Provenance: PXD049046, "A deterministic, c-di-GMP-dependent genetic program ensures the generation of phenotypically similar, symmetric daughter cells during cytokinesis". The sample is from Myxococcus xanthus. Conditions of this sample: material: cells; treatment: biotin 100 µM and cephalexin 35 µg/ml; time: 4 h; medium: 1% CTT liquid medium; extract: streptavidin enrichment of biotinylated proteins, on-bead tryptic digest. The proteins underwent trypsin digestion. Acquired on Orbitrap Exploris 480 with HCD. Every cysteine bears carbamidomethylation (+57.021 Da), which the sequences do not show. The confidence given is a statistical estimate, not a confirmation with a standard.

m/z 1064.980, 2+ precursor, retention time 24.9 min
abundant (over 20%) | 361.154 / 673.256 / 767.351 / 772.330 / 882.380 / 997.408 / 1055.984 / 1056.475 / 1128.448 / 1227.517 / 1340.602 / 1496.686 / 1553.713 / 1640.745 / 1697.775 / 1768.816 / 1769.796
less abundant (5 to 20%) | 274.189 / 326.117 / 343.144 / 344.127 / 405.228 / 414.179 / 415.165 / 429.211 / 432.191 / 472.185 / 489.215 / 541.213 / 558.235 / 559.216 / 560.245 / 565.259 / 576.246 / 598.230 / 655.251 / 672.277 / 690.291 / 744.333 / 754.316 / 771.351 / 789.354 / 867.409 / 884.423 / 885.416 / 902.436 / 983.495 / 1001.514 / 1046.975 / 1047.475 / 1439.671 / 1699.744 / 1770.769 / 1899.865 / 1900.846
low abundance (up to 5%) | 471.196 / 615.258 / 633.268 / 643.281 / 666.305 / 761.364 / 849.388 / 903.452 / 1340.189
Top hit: QTMAGSGGVIVMDDTTCMVR - high
Chemical formula: C84H145N25O31S4 | Calculated mass: 2127.9421 Da | Bond coverage: 17 of 19 | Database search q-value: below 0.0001 | Protein: NADH-quinone oxidoreductase subunit F (MXAN_1085, Q1DDC8) | Observed mass: 2127.945 Da | Order not fixed by the main ion series: Q1-T2, V19-R20
Explained peaks:
274.19 → y2
343.14 → b3-H2O
344.13 → b3-NH3
361.15 → b3
405.23 → y3
414.18 → b4-H2O
415.17 → b4-NH3
432.19 → b4
471.20 → b5-H2O
472.19 → b5-NH3
489.22 → b5
558.24 → b6-H2O
559.22 → b6-NH3
565.26 → y4
576.25 → b6
615.26 → b7-H2O
633.27 → b7
666.31 → y5
672.28 → b8-H2O
673.26 → b8-NH3
690.29 → b8
761.36 → a9
767.35 → y6
771.35 → b9-H2O
772.33 → b9-NH3
789.35 → b9
849.39 → y16^2
882.38 → y7
884.42 → b10-H2O
885.42 → b10-NH3
902.44 → b10
983.50 → b11-H2O
997.41 → y8
1001.51 → b11
1055.98 → parent-H2O^2
1056.48 → parent-NH3^2
1128.45 → y9
1227.52 → y10
1340.60 → y11
1439.67 → y12
1496.69 → y13
1553.71 → y14
1640.75 → y15
1697.78 → y16
1768.82 → y17
1899.87 → y18